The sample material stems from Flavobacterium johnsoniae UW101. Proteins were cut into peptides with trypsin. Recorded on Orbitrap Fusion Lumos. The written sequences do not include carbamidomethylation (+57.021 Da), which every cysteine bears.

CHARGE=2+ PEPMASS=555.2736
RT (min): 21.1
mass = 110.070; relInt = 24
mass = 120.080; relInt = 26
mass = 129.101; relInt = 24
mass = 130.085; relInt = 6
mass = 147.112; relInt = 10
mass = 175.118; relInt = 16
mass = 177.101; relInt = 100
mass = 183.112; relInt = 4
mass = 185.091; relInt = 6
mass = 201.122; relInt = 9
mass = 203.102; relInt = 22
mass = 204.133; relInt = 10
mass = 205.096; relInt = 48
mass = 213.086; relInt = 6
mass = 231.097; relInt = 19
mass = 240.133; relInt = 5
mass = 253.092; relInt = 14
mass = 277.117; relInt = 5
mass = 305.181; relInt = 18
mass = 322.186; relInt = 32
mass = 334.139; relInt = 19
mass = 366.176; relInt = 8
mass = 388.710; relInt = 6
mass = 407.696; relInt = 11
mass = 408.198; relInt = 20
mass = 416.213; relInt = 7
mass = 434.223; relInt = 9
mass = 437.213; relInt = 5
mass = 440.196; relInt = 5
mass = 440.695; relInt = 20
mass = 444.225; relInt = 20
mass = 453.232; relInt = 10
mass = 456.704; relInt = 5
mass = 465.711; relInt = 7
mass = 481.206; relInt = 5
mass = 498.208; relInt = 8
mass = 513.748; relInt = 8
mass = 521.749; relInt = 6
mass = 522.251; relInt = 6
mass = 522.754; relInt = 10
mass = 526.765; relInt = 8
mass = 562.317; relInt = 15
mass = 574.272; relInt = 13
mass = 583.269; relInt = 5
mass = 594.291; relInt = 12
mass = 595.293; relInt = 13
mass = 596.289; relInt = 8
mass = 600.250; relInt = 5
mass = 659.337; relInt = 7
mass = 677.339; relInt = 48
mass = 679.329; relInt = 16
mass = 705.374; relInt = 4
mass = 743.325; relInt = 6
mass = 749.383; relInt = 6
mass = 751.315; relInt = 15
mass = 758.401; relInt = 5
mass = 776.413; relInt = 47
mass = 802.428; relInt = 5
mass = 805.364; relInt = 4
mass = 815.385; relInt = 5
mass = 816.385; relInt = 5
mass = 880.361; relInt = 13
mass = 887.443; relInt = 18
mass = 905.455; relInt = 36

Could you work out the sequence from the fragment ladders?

A neutral mass of 1108.533 Da follows from the precursor at m/z 555.2736 with charge 2+.

y ladder, starting at 19.018 for water plus a proton, read from the C-terminus:
y1 147.112: +128.094 = K
y2 204.133: +57.021 = G
y3 305.181: +101.048 = T
y4 434.223: +129.042 = E
y5 562.317: +128.094 = K
y6 677.339: +115.022 = D
y7 776.413: +99.074 = V
y8 905.455: +129.042 = E
Mass difference, last y ion to MH+: 204.08 = tentatively F + G, order unknown

b series, reading in from the N-terminus, initial value a proton (1.007):
b2 205.096: +204.089 = tentatively F + G, order unknown
b3 334.139: +129.043 = E
b 805.364: +471.225 = a gap, left open
Step from the final b ion to the whole peptide (MH+ - H2O): 286.17 = a gap, left open

These singly charged ions give only part of the sequence: {204.089}EVDKETGK.

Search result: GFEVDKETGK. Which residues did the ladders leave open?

204.089 = GF (calculated 204.090)
Peptide mass: 1108.540 Da (calculated).

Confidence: high, 99%
Ion assignments: {"a2": 177.101, "y6": 677.339, "b2": 205.096, "y7": 776.413, "y8": 905.455, "Imm-F": 120.080, "y1-H2O": 129.101, "int ET-CO": 203.102, "y8-H2O^2": 444.225, "int ET": 231.097, "b3": 334.139, "y8-H2O": 887.443, "y3": 305.181, "y5": 562.317, "y8^2": 453.232, "y2": 204.133, "y1": 147.112, "y4": 434.223, "y9^2": 526.765, "y4-H2O": 416.213, "y6-H2O": 659.337, "y7^2": 388.710, "y1-NH3": 130.085, "int ET-H2O": 213.086, "int FE": 277.117, "y7-H2O": 758.401, "b7": 805.364}